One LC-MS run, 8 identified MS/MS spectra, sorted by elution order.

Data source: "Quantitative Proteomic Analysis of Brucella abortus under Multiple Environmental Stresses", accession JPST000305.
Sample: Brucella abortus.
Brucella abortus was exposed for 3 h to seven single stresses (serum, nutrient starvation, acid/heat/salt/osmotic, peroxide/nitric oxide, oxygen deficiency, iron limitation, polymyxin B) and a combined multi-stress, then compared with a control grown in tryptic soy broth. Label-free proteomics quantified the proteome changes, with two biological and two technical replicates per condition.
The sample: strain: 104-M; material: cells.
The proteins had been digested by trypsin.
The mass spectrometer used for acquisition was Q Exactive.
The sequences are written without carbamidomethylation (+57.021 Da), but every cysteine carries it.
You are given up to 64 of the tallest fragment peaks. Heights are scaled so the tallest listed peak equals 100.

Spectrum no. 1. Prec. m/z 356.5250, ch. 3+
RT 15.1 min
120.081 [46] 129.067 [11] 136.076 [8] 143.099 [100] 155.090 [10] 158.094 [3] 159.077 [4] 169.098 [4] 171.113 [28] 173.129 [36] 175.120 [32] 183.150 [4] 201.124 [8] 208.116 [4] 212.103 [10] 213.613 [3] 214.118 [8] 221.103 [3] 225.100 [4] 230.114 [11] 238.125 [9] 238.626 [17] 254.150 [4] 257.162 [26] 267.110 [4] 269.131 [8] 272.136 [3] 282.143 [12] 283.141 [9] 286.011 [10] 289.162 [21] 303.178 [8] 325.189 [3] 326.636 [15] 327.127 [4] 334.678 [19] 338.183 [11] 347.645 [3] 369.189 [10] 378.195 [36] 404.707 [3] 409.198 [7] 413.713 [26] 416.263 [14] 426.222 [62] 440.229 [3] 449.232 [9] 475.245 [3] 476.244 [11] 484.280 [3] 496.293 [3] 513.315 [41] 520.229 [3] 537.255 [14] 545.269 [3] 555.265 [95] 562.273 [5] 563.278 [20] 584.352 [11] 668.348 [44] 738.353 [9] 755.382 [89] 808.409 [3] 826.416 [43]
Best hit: VAAASIEHNR - 0.99
Elemental formula: C44H74N16O15
Fragment matches:
120.081 [46] [?] 129.067 [11] [?] 136.076 [8] [?] 143.099 [100] [?] 155.090 [10] [?] 158.094 [3] [y1-NH3] 159.077 [4] [int AS] 169.098 [4] [?] 171.113 [28] [b2] 173.129 [36] [int SI-CO] 175.120 [32] [y1] 183.150 [4] [?] 201.124 [8] [int SI] 208.116 [4] [?] 212.103 [10] [int AAS-H2O] 213.613 [3] [y3^2] 214.118 [8] [int AAA] 221.103 [3] [?] 225.100 [4] [?] 230.114 [11] [int AAS] 238.125 [9] [?] 238.626 [17] [?] 254.150 [4] [?] 257.162 [26] [?] 267.110 [4] [int EH] 269.131 [8] [y4-H2O^2] 272.136 [3] [y2-NH3] 282.143 [12] [?] 283.141 [9] [?] 286.011 [10] [?] 289.162 [21] [y2] 303.178 [8] [?] 325.189 [3] [?] 326.636 [15] [?] 327.127 [4] [?] 334.678 [19] [y5^2] 338.183 [11] [?] 347.645 [3] [?] 369.189 [10] [y6-H2O^2] 378.195 [36] [y6^2] 404.707 [3] [y7-H2O^2] 409.198 [7] [y3-NH3] 413.713 [26] [y7^2] 416.263 [14] [?] 426.222 [62] [y3] 440.229 [3] [y8-H2O^2] 449.232 [9] [y8^2] 475.245 [3] [?] 476.244 [11] [?] 484.280 [3] [?] 496.293 [3] [?] 513.315 [41] [?] 520.229 [3] [?] 537.255 [14] [y4-H2O] 545.269 [3] [?] 555.265 [95] [y4] 562.273 [5] [?] 563.278 [20] [?] 584.352 [11] [?] 668.348 [44] [y5] 738.353 [9] [y6-NH3] 755.382 [89] [y6] 808.409 [3] [y7-H2O] 826.416 [43] [y7]

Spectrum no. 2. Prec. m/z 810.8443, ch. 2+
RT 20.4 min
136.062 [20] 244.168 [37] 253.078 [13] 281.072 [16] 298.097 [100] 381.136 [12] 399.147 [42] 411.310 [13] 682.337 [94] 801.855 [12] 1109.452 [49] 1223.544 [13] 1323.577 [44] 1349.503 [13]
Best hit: CHTIMNCAQTCPK - 0.90
Elemental formula: C63H105N21O21S4
Fragment matches:
136.062 [20] [?] 244.168 [37] [y2] 253.078 [13] [?] 281.072 [16] [?] 298.097 [100] [b2] 381.136 [12] [b3-H2O] 399.147 [42] [b3] 411.310 [13] [?] 682.337 [94] [?] 801.855 [12] [?] 1109.452 [49] [y9] 1223.544 [13] [?] 1323.577 [44] [y11] 1349.503 [13] [?]

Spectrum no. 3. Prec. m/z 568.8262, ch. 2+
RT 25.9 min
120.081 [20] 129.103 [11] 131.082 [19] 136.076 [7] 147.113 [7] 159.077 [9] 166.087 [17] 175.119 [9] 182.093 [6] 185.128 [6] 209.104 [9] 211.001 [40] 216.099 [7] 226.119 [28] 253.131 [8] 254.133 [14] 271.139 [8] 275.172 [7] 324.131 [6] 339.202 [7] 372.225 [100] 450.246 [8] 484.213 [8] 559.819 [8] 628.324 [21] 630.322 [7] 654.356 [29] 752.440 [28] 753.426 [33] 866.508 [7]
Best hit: QAALVADHIAK - 0.90
Elemental formula: C50H85N15O15
Fragment matches:
120.081 [20] [?] 129.103 [11] [y1-H2O] 131.082 [19] [?] 136.076 [7] [?] 147.113 [7] [y1] 159.077 [9] [?] 166.087 [17] [?] 175.119 [9] [?] 182.093 [6] [b2-H2O] 185.128 [6] [?] 209.104 [9] [?] 211.001 [40] [?] 216.099 [7] [?] 226.119 [28] [?] 253.131 [8] [b3-H2O] 254.133 [14] [?] 271.139 [8] [b3] 275.172 [7] [?] 324.131 [6] [int ADH] 339.202 [7] [?] 372.225 [100] [?] 450.246 [8] [?] 484.213 [8] [?] 559.819 [8] [prec-H2O^2] 628.324 [21] [?] 630.322 [7] [?] 654.356 [29] [y6] 752.440 [28] [?] 753.426 [33] [y7] 866.508 [7] [y8]

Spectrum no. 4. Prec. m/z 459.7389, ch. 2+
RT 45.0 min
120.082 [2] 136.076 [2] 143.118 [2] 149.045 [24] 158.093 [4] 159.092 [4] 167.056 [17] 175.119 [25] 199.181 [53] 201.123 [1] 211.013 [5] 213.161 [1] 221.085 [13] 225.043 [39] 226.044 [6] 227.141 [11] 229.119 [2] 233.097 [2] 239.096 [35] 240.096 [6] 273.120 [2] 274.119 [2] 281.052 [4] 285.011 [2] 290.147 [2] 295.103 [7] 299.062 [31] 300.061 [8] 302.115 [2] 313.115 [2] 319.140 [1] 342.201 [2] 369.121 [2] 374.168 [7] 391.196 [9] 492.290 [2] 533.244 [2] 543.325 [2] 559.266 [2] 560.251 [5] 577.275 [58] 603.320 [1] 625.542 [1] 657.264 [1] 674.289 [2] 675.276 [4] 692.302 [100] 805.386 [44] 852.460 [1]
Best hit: ILDWTDR - 0.99
Elemental formula: C41H63N11O13
Fragment matches:
120.082 [2] [?] 136.076 [2] [?] 143.118 [2] [?] 149.045 [24] [?] 158.093 [4] [y1-NH3] 159.092 [4] [Imm-W] 167.056 [17] [?] 175.119 [25] [y1] 199.181 [53] [a2] 201.123 [1] [int LD-CO] 211.013 [5] [?] 213.161 [1] [?] 221.085 [13] [?] 225.043 [39] [?] 226.044 [6] [?] 227.141 [11] [?] 229.119 [2] [int LD] 233.097 [2] [?] 239.096 [35] [?] 240.096 [6] [?] 273.120 [2] [y2-NH3] 274.119 [2] [int DW-CO] 281.052 [4] [?] 285.011 [2] [?] 290.147 [2] [y2] 295.103 [7] [?] 299.062 [31] [?] 300.061 [8] [?] 302.115 [2] [int DW] 313.115 [2] [?] 319.140 [1] [?] 342.201 [2] [b3] 369.121 [2] [?] 374.168 [7] [y3-NH3] 391.196 [9] [y3] 492.290 [2] [?] 533.244 [2] [?] 543.325 [2] [?] 559.266 [2] [y4-H2O] 560.251 [5] [y4-NH3] 577.275 [58] [y4] 603.320 [1] [?] 625.542 [1] [?] 657.264 [1] [?] 674.289 [2] [y5-H2O] 675.276 [4] [y5-NH3] 692.302 [100] [y5] 805.386 [44] [y6] 852.460 [1] [?]

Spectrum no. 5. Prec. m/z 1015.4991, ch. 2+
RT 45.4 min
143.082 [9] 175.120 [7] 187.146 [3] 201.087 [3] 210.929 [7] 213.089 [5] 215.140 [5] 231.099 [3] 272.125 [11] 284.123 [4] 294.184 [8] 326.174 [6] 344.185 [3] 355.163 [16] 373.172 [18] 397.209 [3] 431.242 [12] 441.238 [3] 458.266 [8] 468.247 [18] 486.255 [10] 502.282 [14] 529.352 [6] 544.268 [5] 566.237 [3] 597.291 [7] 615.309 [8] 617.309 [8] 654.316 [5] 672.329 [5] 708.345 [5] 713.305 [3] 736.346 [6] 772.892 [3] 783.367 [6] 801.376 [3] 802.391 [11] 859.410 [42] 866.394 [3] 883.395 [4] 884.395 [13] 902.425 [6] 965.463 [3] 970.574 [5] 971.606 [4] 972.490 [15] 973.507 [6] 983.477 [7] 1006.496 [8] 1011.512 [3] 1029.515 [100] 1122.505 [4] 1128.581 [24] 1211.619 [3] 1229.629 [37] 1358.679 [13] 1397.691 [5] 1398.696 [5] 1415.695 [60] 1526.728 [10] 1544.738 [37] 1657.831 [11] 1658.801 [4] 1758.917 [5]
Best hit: AAETLEGETVGLGGQDAHFK - 0.99
Elemental formula: C87H136N24O32
Fragment matches:
143.082 [9] [b2] 175.120 [7] [?] 187.146 [3] [int TL-CO] 201.087 [3] [int AE] 210.929 [7] [?] 213.089 [5] [int ET-H2O] 215.140 [5] [int TL] 231.099 [3] [int ET] 272.125 [11] [b3] 284.123 [4] [?] 294.184 [8] [y2] 326.174 [6] [int ETL-H2O] 344.185 [3] [int ETL] 355.163 [16] [b4-H2O] 373.172 [18] [b4] 397.209 [3] [?] 431.242 [12] [y3] 441.238 [3] [?] 458.266 [8] [a5] 468.247 [18] [b5-H2O] 486.255 [10] [b5] 502.282 [14] [y4] 529.352 [6] [?] 544.268 [5] [?] 566.237 [3] [?] 597.291 [7] [b6-H2O] 615.309 [8] [b6] 617.309 [8] [y5] 654.316 [5] [b7-H2O] 672.329 [5] [b7] 708.345 [5] [y14^2] 713.305 [3] [?] 736.346 [6] [?] 772.892 [3] [?] 783.367 [6] [b8-H2O] 801.376 [3] [b8] 802.391 [11] [y7] 859.410 [42] [y8] 866.394 [3] [?] 883.395 [4] [?] 884.395 [13] [b9-H2O] 902.425 [6] [b9] 965.463 [3] [?] 970.574 [5] [?] 971.606 [4] [?] 972.490 [15] [y9] 973.507 [6] [?] 983.477 [7] [b10-H2O] 1006.496 [8] [prec-H2O^2] 1011.512 [3] [y10-H2O] 1029.515 [100] [y10] 1122.505 [4] [?] 1128.581 [24] [y11] 1211.619 [3] [y12-H2O] 1229.629 [37] [y12] 1358.679 [13] [y13] 1397.691 [5] [y14-H2O] 1398.696 [5] [y14-H2O 13C] 1415.695 [60] [y14] 1526.728 [10] [y15-H2O] 1544.738 [37] [y15] 1657.831 [11] [y16] 1658.801 [4] [?] 1758.917 [5] [?]

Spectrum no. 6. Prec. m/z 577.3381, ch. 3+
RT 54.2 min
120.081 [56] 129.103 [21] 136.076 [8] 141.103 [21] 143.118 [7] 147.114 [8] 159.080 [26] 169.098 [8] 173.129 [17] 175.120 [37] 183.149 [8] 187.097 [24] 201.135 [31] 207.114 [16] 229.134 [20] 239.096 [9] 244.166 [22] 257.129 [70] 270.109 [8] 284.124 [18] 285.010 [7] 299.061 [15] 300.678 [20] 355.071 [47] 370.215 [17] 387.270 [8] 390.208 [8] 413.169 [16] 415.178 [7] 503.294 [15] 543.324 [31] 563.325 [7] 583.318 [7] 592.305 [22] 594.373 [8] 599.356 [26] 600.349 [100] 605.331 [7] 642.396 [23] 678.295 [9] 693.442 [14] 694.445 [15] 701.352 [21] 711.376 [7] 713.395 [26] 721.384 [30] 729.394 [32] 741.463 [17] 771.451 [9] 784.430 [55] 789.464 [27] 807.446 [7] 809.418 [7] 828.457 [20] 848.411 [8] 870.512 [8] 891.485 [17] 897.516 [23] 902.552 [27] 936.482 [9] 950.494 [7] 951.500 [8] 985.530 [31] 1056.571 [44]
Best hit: LAPHGITVLVEPLNTR - 0.90
Elemental formula: C78H132N22O22
Fragment matches:
120.081 [56] [?] 129.103 [21] [?] 136.076 [8] [?] 141.103 [21] [?] 143.118 [7] [?] 147.114 [8] [?] 159.080 [26] [?] 169.098 [8] [?] 173.129 [17] [?] 175.120 [37] [y1] 183.149 [8] [?] 187.097 [24] [y3-NH3^2] 201.135 [31] [?] 207.114 [16] [?] 229.134 [20] [?] 239.096 [9] [?] 244.166 [22] [?] 257.129 [70] [?] 270.109 [8] [?] 284.124 [18] [?] 285.010 [7] [?] 299.061 [15] [?] 300.678 [20] [y5^2] 355.071 [47] [?] 370.215 [17] [?] 387.270 [8] [?] 390.208 [8] [y3] 413.169 [16] [?] 415.178 [7] [?] 503.294 [15] [y4] 543.324 [31] [?] 563.325 [7] [?] 583.318 [7] [y5-NH3] 592.305 [22] [?] 594.373 [8] [?] 599.356 [26] [?] 600.349 [100] [y5] 605.331 [7] [?] 642.396 [23] [?] 678.295 [9] [?] 693.442 [14] [?] 694.445 [15] [?] 701.352 [21] [?] 711.376 [7] [y6-H2O] 713.395 [26] [?] 721.384 [30] [?] 729.394 [32] [y6] 741.463 [17] [?] 771.451 [9] [b8-H2O] 784.430 [55] [?] 789.464 [27] [b8] 807.446 [7] [?] 809.418 [7] [?] 828.457 [20] [y7] 848.411 [8] [?] 870.512 [8] [?] 891.485 [17] [?] 897.516 [23] [?] 902.552 [27] [b9] 936.482 [9] [?] 950.494 [7] [?] 951.500 [8] [?] 985.530 [31] [?] 1056.571 [44] [?]

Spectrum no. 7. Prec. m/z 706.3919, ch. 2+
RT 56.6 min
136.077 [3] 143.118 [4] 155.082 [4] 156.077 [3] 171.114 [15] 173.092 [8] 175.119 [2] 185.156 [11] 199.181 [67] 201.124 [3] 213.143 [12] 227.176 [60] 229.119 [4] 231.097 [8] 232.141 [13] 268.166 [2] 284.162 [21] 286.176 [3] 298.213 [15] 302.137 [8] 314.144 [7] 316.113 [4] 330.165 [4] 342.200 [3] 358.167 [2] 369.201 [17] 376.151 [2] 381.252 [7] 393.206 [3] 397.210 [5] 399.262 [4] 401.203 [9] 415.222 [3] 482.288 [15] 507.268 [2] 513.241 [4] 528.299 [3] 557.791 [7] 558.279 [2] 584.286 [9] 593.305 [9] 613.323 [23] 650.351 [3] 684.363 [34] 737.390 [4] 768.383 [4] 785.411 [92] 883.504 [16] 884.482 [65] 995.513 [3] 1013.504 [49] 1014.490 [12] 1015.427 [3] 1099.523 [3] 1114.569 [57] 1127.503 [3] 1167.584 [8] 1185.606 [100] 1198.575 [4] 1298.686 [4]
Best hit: ILATEVTAMLHGR - 0.99
Elemental formula: C61H106N18O18S
Fragment matches:
136.077 [3] [?] 143.118 [4] [?] 155.082 [4] [int AT-H2O] 156.077 [3] [?] 171.114 [15] [?] 173.092 [8] [int AT] 175.119 [2] [y1] 185.156 [11] [?] 199.181 [67] [a2] 201.124 [3] [int VT] 213.143 [12] [?] 227.176 [60] [b2] 229.119 [4] [int EV] 231.097 [8] [int TE] 232.141 [13] [y2] 268.166 [2] [int LAT-H2O] 284.162 [21] [?] 286.176 [3] [int LAT] 298.213 [15] [b3] 302.137 [8] [int ATE] 314.144 [7] [?] 316.113 [4] [?] 330.165 [4] [int TEV] 342.200 [3] [?] 358.167 [2] [?] 369.201 [17] [y3] 376.151 [2] [?] 381.252 [7] [b4-H2O] 393.206 [3] [y7^2] 397.210 [5] [?] 399.262 [4] [b4] 401.203 [9] [int ATEV] 415.222 [3] [int LATE] 482.288 [15] [y4] 507.268 [2] [y9^2] 513.241 [4] [?] 528.299 [3] [b5] 557.791 [7] [y10^2] 558.279 [2] [?] 584.286 [9] [?] 593.305 [9] [y11^2] 613.323 [23] [y5] 650.351 [3] [?] 684.363 [34] [y6] 737.390 [4] [?] 768.383 [4] [y7-NH3] 785.411 [92] [y7] 883.504 [16] [?] 884.482 [65] [y8] 995.513 [3] [y9-H2O] 1013.504 [49] [y9] 1014.490 [12] [?] 1015.427 [3] [?] 1099.523 [3] [?] 1114.569 [57] [y10] 1127.503 [3] [?] 1167.584 [8] [y11-H2O] 1185.606 [100] [y11] 1198.575 [4] [?] 1298.686 [4] [y12]

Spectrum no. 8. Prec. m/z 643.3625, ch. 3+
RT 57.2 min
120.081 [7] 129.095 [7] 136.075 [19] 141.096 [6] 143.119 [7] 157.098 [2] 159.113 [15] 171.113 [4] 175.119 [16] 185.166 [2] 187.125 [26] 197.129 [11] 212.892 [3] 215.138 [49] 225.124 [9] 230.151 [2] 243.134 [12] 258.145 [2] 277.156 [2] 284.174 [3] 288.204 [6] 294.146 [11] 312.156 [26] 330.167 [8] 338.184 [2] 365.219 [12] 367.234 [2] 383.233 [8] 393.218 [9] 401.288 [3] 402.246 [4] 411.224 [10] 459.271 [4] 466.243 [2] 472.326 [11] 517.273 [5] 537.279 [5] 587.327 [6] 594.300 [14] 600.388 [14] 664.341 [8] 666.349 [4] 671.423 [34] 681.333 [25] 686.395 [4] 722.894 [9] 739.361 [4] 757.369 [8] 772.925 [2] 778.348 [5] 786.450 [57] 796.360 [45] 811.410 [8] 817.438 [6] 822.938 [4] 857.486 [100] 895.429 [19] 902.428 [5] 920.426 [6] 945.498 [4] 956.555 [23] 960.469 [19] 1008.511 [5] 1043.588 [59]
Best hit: GILTVGVVTKPFHFEGAR - 0.90
Elemental formula: C90H142N24O23
Fragment matches:
120.081 [7] [Imm-F] 129.095 [7] [?] 136.075 [19] [?] 141.096 [6] [?] 143.119 [7] [a2] 157.098 [2] [?] 159.113 [15] [?] 171.113 [4] [b2] 175.119 [16] [y1] 185.166 [2] [?] 187.125 [26] [?] 197.129 [11] [?] 212.892 [3] [?] 215.138 [49] [?] 225.124 [9] [?] 230.151 [2] [?] 243.134 [12] [?] 258.145 [2] [?] 277.156 [2] [?] 284.174 [3] [?] 288.204 [6] [?] 294.146 [11] [?] 312.156 [26] [?] 330.167 [8] [?] 338.184 [2] [?] 365.219 [12] [?] 367.234 [2] [b4-H2O] 383.233 [8] [?] 393.218 [9] [?] 401.288 [3] [?] 402.246 [4] [?] 411.224 [10] [?] 459.271 [4] [?] 466.243 [2] [?] 472.326 [11] [?] 517.273 [5] [?] 537.279 [5] [?] 587.327 [6] [?] 594.300 [14] [?] 600.388 [14] [?] 664.341 [8] [?] 666.349 [4] [?] 671.423 [34] [?] 681.333 [25] [?] 686.395 [4] [?] 722.894 [9] [y13^2] 739.361 [4] [?] 757.369 [8] [?] 772.925 [2] [?] 778.348 [5] [?] 786.450 [57] [?] 796.360 [45] [?] 811.410 [8] [?] 817.438 [6] [?] 822.938 [4] [y15^2] 857.486 [100] [?] 895.429 [19] [?] 902.428 [5] [?] 920.426 [6] [?] 945.498 [4] [?] 956.555 [23] [?] 960.469 [19] [y8] 1008.511 [5] [?] 1043.588 [59] [?]